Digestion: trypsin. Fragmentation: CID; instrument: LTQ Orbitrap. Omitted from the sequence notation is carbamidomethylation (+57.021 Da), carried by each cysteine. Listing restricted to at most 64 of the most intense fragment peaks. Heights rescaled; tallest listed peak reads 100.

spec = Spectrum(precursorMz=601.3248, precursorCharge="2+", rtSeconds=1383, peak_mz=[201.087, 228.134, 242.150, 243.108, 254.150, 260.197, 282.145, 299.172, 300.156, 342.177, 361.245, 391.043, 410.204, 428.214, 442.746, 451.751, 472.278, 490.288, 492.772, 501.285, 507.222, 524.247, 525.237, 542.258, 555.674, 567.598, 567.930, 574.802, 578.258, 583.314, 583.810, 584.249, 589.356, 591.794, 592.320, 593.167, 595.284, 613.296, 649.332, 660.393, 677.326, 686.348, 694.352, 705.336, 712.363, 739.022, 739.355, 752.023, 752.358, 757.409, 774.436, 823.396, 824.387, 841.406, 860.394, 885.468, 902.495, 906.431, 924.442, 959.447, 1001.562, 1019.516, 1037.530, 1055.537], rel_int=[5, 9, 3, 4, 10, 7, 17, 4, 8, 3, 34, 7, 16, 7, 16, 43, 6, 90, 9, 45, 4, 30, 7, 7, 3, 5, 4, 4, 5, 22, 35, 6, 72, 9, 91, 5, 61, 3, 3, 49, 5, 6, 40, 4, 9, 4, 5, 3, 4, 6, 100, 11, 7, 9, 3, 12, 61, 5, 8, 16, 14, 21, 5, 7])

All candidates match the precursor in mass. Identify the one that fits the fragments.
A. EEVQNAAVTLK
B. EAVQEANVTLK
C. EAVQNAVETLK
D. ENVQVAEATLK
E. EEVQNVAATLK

Option C: EAVQNAVETLK. Matches (b and y ions) = 5 for A, 12 for B, 18 for C, 4 for D and 5 for E.

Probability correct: 0.99
Fragment assignments: 201.087 b_2 | 228.134 internal VQ | 243.108 internal QN | 260.197 y_2 | 282.145 b_3-H2O | 299.172 internal AVQ | 300.156 b_3 | 342.177 internal VQN | 361.245 y_3 | 410.204 b_4-H2O | 428.214 b_4 | 442.746 y_8-H2O++ | 451.751 y_8++ | 472.278 y_4-H2O | 490.288 y_4 | 492.772 y_9-NH3++ | 501.285 y_9++ | 524.247 b_5-H2O | 542.258 b_5 | 589.356 y_5 | 592.320 p-H2O++ | 595.284 b_6-H2O | 613.296 b_6 | 660.393 y_6 | 694.352 b_7-H2O | 712.363 b_7 | 757.409 y_7-NH3 | 774.436 y_7 | 823.396 b_8-H2O | 841.406 b_8 | 885.468 y_8-NH3 | 902.495 y_8 | 924.442 b_9-H2O | 1001.562 y_9 | 1037.530 b_10-H2O | 1055.537 b_10